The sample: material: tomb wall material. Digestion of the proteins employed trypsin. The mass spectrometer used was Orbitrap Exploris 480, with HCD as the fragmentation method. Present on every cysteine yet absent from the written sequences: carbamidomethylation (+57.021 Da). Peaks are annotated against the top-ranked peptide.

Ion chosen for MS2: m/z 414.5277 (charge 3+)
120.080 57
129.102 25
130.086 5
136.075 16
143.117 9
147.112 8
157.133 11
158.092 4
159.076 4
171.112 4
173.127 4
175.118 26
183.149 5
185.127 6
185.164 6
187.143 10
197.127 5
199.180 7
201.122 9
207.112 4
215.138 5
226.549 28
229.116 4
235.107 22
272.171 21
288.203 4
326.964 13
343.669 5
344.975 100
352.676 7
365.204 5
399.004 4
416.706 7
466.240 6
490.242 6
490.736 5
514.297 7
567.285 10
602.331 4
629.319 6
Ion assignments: 175.118 -> y1 | 466.240 -> y3 | 567.285 -> y4 | 352.676 -> y5^2+ | 416.706 -> y7^2+ | 490.242 -> y8^2+ | 158.092 -> y1-17 | 343.669 -> y5-18^2+ | 235.107 -> a2 | 120.080 -> Imm-F | 136.075 -> Imm-Y
Top candidate: DFFGAHTYQR
Match probability: 99%
Modified residues: none | Formula: C57H76N16O16 | Error: -1.0 ppm | Explained intensity: 33% | Backbone bonds with an ion: 6 of 9 | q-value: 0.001